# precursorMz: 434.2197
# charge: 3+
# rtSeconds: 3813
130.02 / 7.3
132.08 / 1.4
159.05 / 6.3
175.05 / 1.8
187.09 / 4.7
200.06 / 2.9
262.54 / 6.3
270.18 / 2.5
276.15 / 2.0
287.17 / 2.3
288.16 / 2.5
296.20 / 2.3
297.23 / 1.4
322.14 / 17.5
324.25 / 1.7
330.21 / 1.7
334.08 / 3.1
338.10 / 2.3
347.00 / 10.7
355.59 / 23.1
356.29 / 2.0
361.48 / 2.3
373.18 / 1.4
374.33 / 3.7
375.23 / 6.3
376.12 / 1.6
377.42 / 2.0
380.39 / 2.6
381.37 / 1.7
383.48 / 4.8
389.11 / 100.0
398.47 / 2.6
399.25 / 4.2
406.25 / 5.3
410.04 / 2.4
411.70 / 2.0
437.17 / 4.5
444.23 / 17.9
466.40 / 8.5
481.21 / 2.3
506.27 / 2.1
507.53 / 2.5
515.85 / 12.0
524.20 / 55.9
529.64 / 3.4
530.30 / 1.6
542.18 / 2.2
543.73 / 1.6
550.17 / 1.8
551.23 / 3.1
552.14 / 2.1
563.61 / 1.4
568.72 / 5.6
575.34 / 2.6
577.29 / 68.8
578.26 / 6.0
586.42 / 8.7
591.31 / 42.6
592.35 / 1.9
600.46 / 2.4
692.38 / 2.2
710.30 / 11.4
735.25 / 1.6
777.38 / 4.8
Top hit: KAPFFWSDFR - secure, 99%
Formula: C65H85N15O14; Calculated mass: 1299.6400 Da; Error: -2.1 ppm; Bonds covered: 6 of 9; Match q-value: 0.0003; Measured neutral mass: 1299.637 Da
Fragment matches: 159.05: imm W | 200.06: b2 | 296.20: b5 2+ | 322.14: y2 | 347.00: y5-H2O 2+ or y5-NH3 2+ | 355.59: y5 2+ | 389.11: b6 2+ | 437.17: y3 | 444.23: b4 | 506.27: y4-H2O | 524.20: y4 | 551.23: y8 2+ | 591.31: b5 | 592.35: b5 iso1 | 710.30: y5 | 777.38: b6

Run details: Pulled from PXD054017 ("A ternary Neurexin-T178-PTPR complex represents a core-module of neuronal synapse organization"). The study's record names Mus musculus and Rattus norvegicus. Experimental condition: material: brain membrane fraction; treatment: affinity purification with anti-TAFA2; method: Orbitrap Elite, CID top10. The protease used was trypsin. How were the ions fragmented? By CID. Expect fragment mass errors of up to 0.5 m/z.